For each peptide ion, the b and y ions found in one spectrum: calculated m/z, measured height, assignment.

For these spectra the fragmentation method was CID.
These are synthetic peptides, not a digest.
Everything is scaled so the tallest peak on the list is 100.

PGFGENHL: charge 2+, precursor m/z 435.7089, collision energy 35
m/z=132.10 h=2 ann=y1
m/z=155.08 h=30 ann=b2
m/z=256.63 h=2 ann=y4^2
m/z=269.16 h=7 ann=y2
m/z=302.15 h=18 ann=b3
m/z=359.17 h=13 ann=b4
m/z=370.16 h=100 ann=b7^2
m/z=383.20 h=20 ann=y3
m/z=387.18 h=1 ann=y7^2
m/z=488.21 h=15 ann=b5
m/z=512.25 h=6 ann=y4
m/z=569.27 h=51 ann=y5
m/z=602.26 h=7 ann=b6
m/z=716.34 h=52 ann=y6
m/z=739.32 h=20 ann=b7
m/z=773.36 h=56 ann=y7

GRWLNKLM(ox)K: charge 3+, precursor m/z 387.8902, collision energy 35
m/z=147.11 h=19 ann=y1
m/z=204.12 h=4 ann=y3^2
m/z=214.13 h=19 ann=b2
m/z=257.15 h=4 ann=b4^2
m/z=268.17 h=15 ann=y4^2
m/z=294.15 h=27 ann=y2
m/z=314.17 h=8 ann=b5^2
m/z=325.19 h=19 ann=y5^2
m/z=378.22 h=15 ann=b6^2
m/z=381.73 h=15 ann=y6^2
m/z=400.21 h=23 ann=b3
m/z=407.23 h=100 ann=y3
m/z=434.76 h=35 ann=b7^2
m/z=474.77 h=12 ann=y7^2
m/z=508.28 h=73 ann=b8^2
m/z=513.29 h=88 ann=b4
m/z=535.33 h=38 ann=y4
m/z=627.34 h=58 ann=b5
m/z=649.37 h=23 ann=y5
m/z=755.43 h=12 ann=b6

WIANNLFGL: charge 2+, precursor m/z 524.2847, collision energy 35
m/z=189.12 h=56 ann=y2
m/z=300.17 h=5 ann=b2
m/z=336.19 h=92 ann=y3
m/z=371.21 h=12 ann=b3
m/z=449.28 h=44 ann=y4
m/z=485.25 h=15 ann=b4
m/z=563.32 h=10 ann=y5
m/z=599.29 h=32 ann=b5
m/z=677.36 h=11 ann=y6
m/z=712.38 h=91 ann=b6
m/z=748.40 h=2 ann=y7
m/z=859.45 h=100 ann=b7
m/z=861.48 h=2 ann=y8
m/z=916.47 h=45 ann=b8

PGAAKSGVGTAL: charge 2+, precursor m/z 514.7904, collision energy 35
m/z=155.08 h=11 ann=b2
m/z=203.14 h=21 ann=y2
m/z=226.12 h=26 ann=b3
m/z=297.16 h=39 ann=b4
m/z=304.19 h=5 ann=y3
m/z=361.21 h=11 ann=y4
m/z=402.23 h=18 ann=y9^2
m/z=413.72 h=26 ann=b10^2
m/z=425.25 h=29 ann=b5
m/z=437.75 h=5 ann=y10^2
m/z=449.24 h=100 ann=b11^2
m/z=460.28 h=8 ann=y5
m/z=466.26 h=11 ann=y11^2
m/z=569.30 h=8 ann=b7
m/z=604.33 h=21 ann=y7
m/z=668.37 h=61 ann=b8
m/z=725.39 h=21 ann=b9
m/z=732.43 h=32 ann=y8
m/z=803.46 h=32 ann=y9
m/z=826.44 h=50 ann=b10
m/z=874.50 h=37 ann=y10
m/z=897.48 h=21 ann=b11
m/z=931.52 h=45 ann=y11

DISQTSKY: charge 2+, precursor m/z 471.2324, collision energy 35
m/z=182.08 h=36 ann=y1
m/z=229.12 h=33 ann=b2
m/z=310.18 h=7 ann=y2
m/z=313.66 h=2 ann=y5^2
m/z=316.15 h=5 ann=b3
m/z=357.18 h=6 ann=y6^2
m/z=380.70 h=14 ann=b7^2
m/z=397.21 h=9 ann=y3
m/z=413.72 h=2 ann=y7^2
m/z=444.21 h=7 ann=b4
m/z=498.26 h=13 ann=y4
m/z=545.26 h=9 ann=b5
m/z=626.31 h=7 ann=y5
m/z=632.29 h=13 ann=b6
m/z=713.35 h=100 ann=y6
m/z=760.38 h=60 ann=b7

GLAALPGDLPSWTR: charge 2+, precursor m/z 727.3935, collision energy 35
m/z=242.15 h=2 ann=b3
m/z=313.19 h=8 ann=b4
m/z=426.27 h=31 ann=b5
m/z=514.76 h=6 ann=y9^2
m/z=523.32 h=1 ann=b6
m/z=571.30 h=5 ann=y10^2
m/z=642.34 h=2 ann=y12^2
m/z=646.33 h=9 ann=y5
m/z=695.37 h=2 ann=b8
m/z=759.41 h=3 ann=y6
m/z=808.46 h=7 ann=b9
m/z=874.44 h=1 ann=y7
m/z=931.46 h=2 ann=y8
m/z=1028.52 h=100 ann=y9
m/z=1141.60 h=4 ann=y10

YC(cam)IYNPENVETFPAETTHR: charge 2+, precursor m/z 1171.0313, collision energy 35
m/z=413.23 h=3 ann=y3
m/z=437.19 h=6 ann=b3
m/z=514.27 h=9 ann=y4
m/z=600.25 h=2 ann=b4
m/z=643.32 h=3 ann=y5
m/z=714.35 h=10 ann=y6
m/z=811.41 h=100 ann=y7
m/z=814.39 h=9 ann=y14^2
m/z=871.41 h=6 ann=y15^2
m/z=940.39 h=4 ann=b7
m/z=952.94 h=8 ann=y16^2
m/z=958.47 h=25 ann=y8
m/z=1009.48 h=8 ann=y17^2
m/z=1054.43 h=3 ann=b8
m/z=1059.52 h=27 ann=y9
m/z=1089.50 h=2 ann=y18^2
m/z=1153.50 h=25 ann=b9
m/z=1188.56 h=42 ann=y10
m/z=1282.54 h=4 ann=b10
m/z=1287.63 h=15 ann=y11
m/z=1383.59 h=6 ann=b11
m/z=1401.68 h=15 ann=y12
m/z=1530.72 h=13 ann=y13
m/z=1627.77 h=71 ann=y14
m/z=1741.81 h=13 ann=y15
m/z=1827.79 h=1 ann=b15
m/z=1904.88 h=4 ann=y16

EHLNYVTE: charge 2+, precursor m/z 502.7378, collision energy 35
m/z=148.06 h=10 ann=y1
m/z=249.11 h=75 ann=y2
m/z=348.18 h=8 ann=y3
m/z=378.69 h=2 ann=b6^2
m/z=380.19 h=2 ann=b3
m/z=429.21 h=17 ann=b7^2
m/z=494.24 h=40 ann=b4
m/z=511.24 h=3 ann=y4
m/z=625.28 h=1 ann=y5
m/z=657.30 h=12 ann=b5
m/z=738.37 h=8 ann=y6
m/z=756.37 h=100 ann=b6
m/z=857.42 h=42 ann=b7

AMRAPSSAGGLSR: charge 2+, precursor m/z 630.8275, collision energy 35
m/z=203.08 h=4 ann=b2
m/z=262.15 h=3 ann=y2
m/z=307.66 h=1 ann=b6^2
m/z=324.18 h=3 ann=y7^2
m/z=359.19 h=35 ann=b3
m/z=375.24 h=2 ann=y3
m/z=386.69 h=3 ann=b8^2
m/z=415.20 h=4 ann=b9^2
m/z=416.22 h=9 ann=y9^2
m/z=430.22 h=14 ann=b4
m/z=432.26 h=6 ann=y4
m/z=443.71 h=8 ann=b10^2
m/z=451.74 h=2 ann=y10^2
m/z=489.28 h=10 ann=y5
m/z=500.26 h=6 ann=b11^2
m/z=527.28 h=4 ann=b5
m/z=529.79 h=15 ann=y11^2
m/z=543.77 h=7 ann=b12^2
m/z=560.32 h=9 ann=y6
m/z=595.31 h=9 ann=y12^2
m/z=614.31 h=16 ann=b6
m/z=647.35 h=10 ann=y7
m/z=701.34 h=5 ann=b7
m/z=734.38 h=11 ann=y8
m/z=772.38 h=11 ann=b8
m/z=829.40 h=9 ann=b9
m/z=831.43 h=100 ann=y9
m/z=886.42 h=16 ann=b10
m/z=902.47 h=73 ann=y10
m/z=999.50 h=17 ann=b11
m/z=1058.57 h=6 ann=y11
m/z=1086.54 h=21 ann=b12

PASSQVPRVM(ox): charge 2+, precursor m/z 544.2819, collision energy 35
m/z=166.05 h=4 ann=y1
m/z=169.10 h=6 ann=b2
m/z=256.13 h=6 ann=b3
m/z=265.12 h=3 ann=y2
m/z=343.16 h=4 ann=b4
m/z=412.22 h=5 ann=b8^2
m/z=421.22 h=5 ann=y3
m/z=460.24 h=3 ann=y8^2
m/z=461.76 h=10 ann=b9^2
m/z=471.22 h=16 ann=b5
m/z=495.76 h=3 ann=y9^2
m/z=518.28 h=100 ann=y4
m/z=570.29 h=32 ann=b6
m/z=617.34 h=31 ann=y5
m/z=667.34 h=3 ann=b7
m/z=745.40 h=13 ann=y6
m/z=823.44 h=4 ann=b8
m/z=832.43 h=10 ann=y7
m/z=919.47 h=34 ann=y8
m/z=922.51 h=9 ann=b9
m/z=990.50 h=5 ann=y9

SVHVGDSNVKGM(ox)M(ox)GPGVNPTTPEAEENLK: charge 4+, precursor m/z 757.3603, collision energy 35
m/z=324.17 h=4 ann=b3
m/z=423.24 h=6 ann=b4
m/z=448.22 h=2 ann=b9^2
m/z=465.23 h=84 ann=y8^2
m/z=503.28 h=4 ann=y4
m/z=515.76 h=22 ann=y9^2
m/z=540.78 h=2 ann=b11^2
m/z=562.26 h=10 ann=b17^3
m/z=595.28 h=4 ann=b6
m/z=614.81 h=31 ann=y11^2
m/z=632.33 h=12 ann=y5
m/z=666.31 h=16 ann=b20^3
m/z=671.83 h=12 ann=y12^2
m/z=682.32 h=8 ann=b7
m/z=687.81 h=35 ann=b13^2
m/z=699.99 h=6 ann=b21^3
m/z=703.36 h=14 ann=y6
m/z=711.34 h=4 ann=y20^3
m/z=716.32 h=8 ann=b14^2
m/z=721.36 h=6 ann=y13^2
m/z=732.35 h=12 ann=b22^3
m/z=744.36 h=14 ann=y21^3
m/z=749.87 h=4 ann=y14^2
m/z=793.36 h=8 ann=b16^2
m/z=799.04 h=4 ann=b24^3
m/z=811.39 h=2 ann=y23^3
m/z=832.40 h=6 ann=y7
m/z=842.05 h=4 ann=b25^3
m/z=842.89 h=37 ann=b17^2
m/z=849.73 h=2 ann=y24^3
m/z=868.74 h=2 ann=y25^3
m/z=895.43 h=4 ann=b9
m/z=900.43 h=80 ann=y17^2
m/z=901.76 h=4 ann=y26^3
m/z=929.46 h=100 ann=y8
m/z=948.44 h=2 ann=b19^2
m/z=960.78 h=8 ann=b28^3
m/z=998.96 h=20 ann=b20^2
m/z=1023.52 h=4 ann=b10
m/z=1030.51 h=18 ann=y9
m/z=1049.49 h=67 ann=b21^2
m/z=1228.61 h=6 ann=y11

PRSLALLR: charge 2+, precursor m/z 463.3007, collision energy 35
m/z=175.12 h=53 ann=y1
m/z=236.67 h=10 ann=y4^2
m/z=254.16 h=27 ann=b2
m/z=288.20 h=7 ann=y2
m/z=319.70 h=7 ann=b6^2
m/z=341.19 h=7 ann=b3
m/z=376.24 h=7 ann=b7^2
m/z=401.29 h=7 ann=y3
m/z=414.77 h=23 ann=y7^2
m/z=454.28 h=100 ann=b4
m/z=472.32 h=13 ann=y4
m/z=525.31 h=10 ann=b5
m/z=585.41 h=17 ann=y5
m/z=638.40 h=57 ann=b6
m/z=672.44 h=80 ann=y6
m/z=751.48 h=77 ann=b7